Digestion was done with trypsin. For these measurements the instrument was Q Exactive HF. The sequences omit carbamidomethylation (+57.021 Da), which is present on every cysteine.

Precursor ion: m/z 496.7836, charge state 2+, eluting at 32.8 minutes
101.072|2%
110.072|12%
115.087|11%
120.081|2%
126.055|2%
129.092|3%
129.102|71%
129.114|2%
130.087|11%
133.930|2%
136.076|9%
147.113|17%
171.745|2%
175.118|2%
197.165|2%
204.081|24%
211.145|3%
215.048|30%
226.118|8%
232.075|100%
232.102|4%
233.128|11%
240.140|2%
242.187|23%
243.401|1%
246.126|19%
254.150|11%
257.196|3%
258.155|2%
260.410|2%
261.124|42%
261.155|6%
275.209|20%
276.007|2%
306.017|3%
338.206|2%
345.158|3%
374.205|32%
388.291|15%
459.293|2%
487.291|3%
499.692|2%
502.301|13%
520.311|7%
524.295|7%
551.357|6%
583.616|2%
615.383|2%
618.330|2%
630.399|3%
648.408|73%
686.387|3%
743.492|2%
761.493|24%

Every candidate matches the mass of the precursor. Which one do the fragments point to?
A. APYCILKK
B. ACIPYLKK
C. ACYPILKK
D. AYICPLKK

B, which is ACIPYLKK. Ion types: b and y; matched: 3 for A, 8 for B, 5 for C and 3 for D.

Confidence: 99%
Annotation: y1-H2O at 129.102 | y1-NH3 at 130.087 | imm Y at 136.076 | y1 at 147.113 | a2 at 204.081 | internal IP at 211.145 | b2 at 232.075 | internal PY-CO at 233.128 | internal LK at 242.187 | y2-H2O at 257.196 | internal PY at 261.124 | y2 at 275.209 | b3 at 345.158 | internal IPY at 374.205 | y3 at 388.291 | internal IPYL at 487.291 | internal PYLK at 502.301 | y4 at 551.357 | y5 at 648.408 | y6 at 761.493